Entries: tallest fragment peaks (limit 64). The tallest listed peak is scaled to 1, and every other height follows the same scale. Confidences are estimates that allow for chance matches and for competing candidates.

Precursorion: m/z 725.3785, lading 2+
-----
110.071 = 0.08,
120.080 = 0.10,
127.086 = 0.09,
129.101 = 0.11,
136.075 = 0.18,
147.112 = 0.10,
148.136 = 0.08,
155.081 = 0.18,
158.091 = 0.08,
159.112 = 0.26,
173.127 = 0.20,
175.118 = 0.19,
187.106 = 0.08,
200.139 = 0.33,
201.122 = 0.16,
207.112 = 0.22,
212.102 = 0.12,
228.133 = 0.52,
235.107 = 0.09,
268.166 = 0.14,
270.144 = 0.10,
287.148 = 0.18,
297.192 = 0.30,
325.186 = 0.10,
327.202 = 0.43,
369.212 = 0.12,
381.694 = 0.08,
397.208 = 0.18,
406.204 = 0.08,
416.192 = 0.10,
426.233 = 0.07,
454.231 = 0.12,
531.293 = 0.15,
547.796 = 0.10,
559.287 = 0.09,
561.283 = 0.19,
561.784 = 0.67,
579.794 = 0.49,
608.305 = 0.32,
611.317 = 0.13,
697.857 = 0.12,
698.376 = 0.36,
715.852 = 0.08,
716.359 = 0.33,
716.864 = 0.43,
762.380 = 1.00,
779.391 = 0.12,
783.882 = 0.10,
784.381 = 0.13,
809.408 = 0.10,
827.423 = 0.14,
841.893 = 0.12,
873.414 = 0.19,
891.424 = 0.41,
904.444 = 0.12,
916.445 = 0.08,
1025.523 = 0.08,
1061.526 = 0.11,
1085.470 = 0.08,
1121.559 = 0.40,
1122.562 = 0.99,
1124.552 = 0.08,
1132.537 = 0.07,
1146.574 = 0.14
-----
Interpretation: FREIQQELSSGR
Posterior probability: 90%
Modified residues: none
Molecular formula: C61H100N20O21
Monoisotopic mass: 1448.7372 Da
Precursor mass error: +3.6 ppm
Intensity explained: 13%
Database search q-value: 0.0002
From protein: Protein SON (SON, P18583)
Residues: 17-28
Species: Homo sapiens
Fragment assignments:
120.080 imm F
158.091 y1-NH3
175.118 y1
287.148 b2-NH3
406.204 y4
416.192 b3-NH3
716.359 precursor-H2O 2+
716.864 precursor-NH3 2+
904.444 y8
1146.574 y10

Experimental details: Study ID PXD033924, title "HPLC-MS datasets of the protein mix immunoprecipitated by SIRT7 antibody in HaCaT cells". Biological source: Homo sapiens. The sample: strain: HaCaT; material: keratinocyte cell lysate; medium: DMEM with 10% fetal bovine serum. Protein digestion was performed with trypsin. Precursors were fragmented using HCD; instrument: Orbitrap Fusion.